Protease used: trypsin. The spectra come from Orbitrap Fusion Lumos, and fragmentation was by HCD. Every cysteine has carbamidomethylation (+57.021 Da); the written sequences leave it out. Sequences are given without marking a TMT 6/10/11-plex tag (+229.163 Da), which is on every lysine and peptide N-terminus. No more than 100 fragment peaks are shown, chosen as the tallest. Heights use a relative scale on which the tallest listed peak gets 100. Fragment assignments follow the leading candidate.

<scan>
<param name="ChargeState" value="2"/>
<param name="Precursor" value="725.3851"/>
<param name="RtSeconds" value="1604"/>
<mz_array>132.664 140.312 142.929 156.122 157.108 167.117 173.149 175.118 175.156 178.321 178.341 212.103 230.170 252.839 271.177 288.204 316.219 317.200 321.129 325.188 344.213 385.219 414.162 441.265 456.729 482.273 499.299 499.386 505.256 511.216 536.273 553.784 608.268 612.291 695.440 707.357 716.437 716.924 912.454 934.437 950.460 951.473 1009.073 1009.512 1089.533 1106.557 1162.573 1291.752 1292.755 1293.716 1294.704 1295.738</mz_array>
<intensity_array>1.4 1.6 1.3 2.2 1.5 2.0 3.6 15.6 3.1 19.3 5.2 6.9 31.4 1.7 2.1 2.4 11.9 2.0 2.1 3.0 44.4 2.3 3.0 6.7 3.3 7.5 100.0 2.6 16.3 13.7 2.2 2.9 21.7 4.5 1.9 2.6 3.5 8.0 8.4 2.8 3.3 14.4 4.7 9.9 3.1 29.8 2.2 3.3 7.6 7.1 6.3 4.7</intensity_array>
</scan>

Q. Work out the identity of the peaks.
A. y1 +R 175.118; y2 +L 288.204; y4 +PN 499.299; y8 912.454; y8 2+ 456.729; y9 +P 1009.512; y9 2+ 505.256; y10 +P 1106.557; y10 2+ 553.784; b1 +N 344.213; b2 +P 441.265; b7 951.473; b9 +PN 1162.573; y1-H2O 157.108; y2-NH3 271.177; y3-NH3 385.219; y4-NH3 482.273; y10-NH3 1089.533; b7-NH3 934.437; a1 316.219; internal PN 212.103; internal PNL 325.188; internal PNSD 414.162; internal PPNSD 511.216; internal PPPNSD 608.268; tag ion 230.170

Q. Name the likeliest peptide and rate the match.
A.
* NPPPNSDPNLR (99%)

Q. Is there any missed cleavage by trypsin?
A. No missed cleavages.

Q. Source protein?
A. Far upstream element-binding protein 3 (FUBP3, Q96I24), residues 393 to 403.

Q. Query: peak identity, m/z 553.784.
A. The ion y10 2+ gives the peak at m/z 553.784; it corresponds to the last 10 residues (PPPNSDPNLR), charge 2+.